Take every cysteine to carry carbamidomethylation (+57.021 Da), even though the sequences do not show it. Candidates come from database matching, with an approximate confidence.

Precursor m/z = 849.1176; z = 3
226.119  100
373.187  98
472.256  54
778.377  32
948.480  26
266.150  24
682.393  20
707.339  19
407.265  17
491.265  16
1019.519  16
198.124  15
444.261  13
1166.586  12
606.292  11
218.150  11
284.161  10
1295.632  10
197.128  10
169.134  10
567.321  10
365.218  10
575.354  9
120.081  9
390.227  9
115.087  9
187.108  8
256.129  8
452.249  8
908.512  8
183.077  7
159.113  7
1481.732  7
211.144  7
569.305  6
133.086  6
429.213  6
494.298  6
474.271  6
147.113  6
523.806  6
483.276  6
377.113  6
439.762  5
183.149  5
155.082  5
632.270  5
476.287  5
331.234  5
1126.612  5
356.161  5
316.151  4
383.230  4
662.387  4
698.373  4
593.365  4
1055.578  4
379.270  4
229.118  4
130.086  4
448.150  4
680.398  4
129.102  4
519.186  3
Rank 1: [Delta:H(2)C(2)]-AQFVPLPVSVSVEFAVAATDCIAK
Estimated probability: 90%
Monoisotopic mass: 2544.3298 Da
Share of listed intensity explained: 80%
Organism: Bos taurus
Neutral mass: 2544.331 Da
Fragment annotation:
226.119  100 <b_2>
373.187  98 <b_3>
472.256  54 <b_4>
778.377  32 <y_7>
948.480  26 <y_9>
266.150  24 <internal PVS-18>
682.393  20 <b_6>
707.339  19 <y_6>
407.265  17 <internal VPLP>
491.265  16 <y_4>
1019.519  16 <y_10>
198.124  15 <a_2>
444.261  13 <a_4>
1166.586  12 <y_11>
606.292  11 <y_5>
218.150  11 <y_2>
284.161  10 <internal PVS>
1295.632  10 <y_12>
197.128  10 <internal VP>
169.134  10 <internal VP-28>
567.321  10 <?>
365.218  10 <?>
575.354  9 <?>
120.081  9 <immonium F>
390.227  9 <?>
115.087  9 <?>
187.108  8 <internal VS>
256.129  8 <?>
452.249  8 <?>
908.512  8 <?>
183.077  7 <?>
159.113  7 <internal VS-28>
1481.732  7 <y_14>
211.144  7 <internal PL>
569.305  6 <b_5>
133.086  6 <?>
429.213  6 <?>
494.298  6 <internal PLPVS>
474.271  6 <?>
147.113  6 <y_1>
523.806  6 <?>
483.276  6 <?>
377.113  6 <internal TDC>
439.762  5 <?>
183.149  5 <internal PL-28>
155.082  5 <?>
632.270  5 <?>
476.287  5 <?>
331.234  5 <y_3>
1126.612  5 <?>
356.161  5 <b_3-17>
316.151  4 <internal SVE>
383.230  4 <internal PVSV>
662.387  4 <?>
698.373  4 <?>
593.365  4 <internal PLPVSV>
1055.578  4 <?>
379.270  4 <?>
229.118  4 <internal VE>
130.086  4 <y_1-17>
448.150  4 <internal ATDC>
680.398  4 <?>
129.102  4 <y_1-18>
519.186  3 <?>

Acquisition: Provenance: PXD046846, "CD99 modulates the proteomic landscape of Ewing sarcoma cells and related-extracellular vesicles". Taxon: Homo sapiens. Sample details: strain: TC-71; material: extracellular vesicles from cell culture medium; health: Ewing sarcoma; medium: IMDM with 10% vesicle-depleted fetal bovine serum; time: 24 h conditioning; extract: RIPA lysate, tryptic digest. The proteins underwent trypsin digestion. Which instrument? Q Exactive.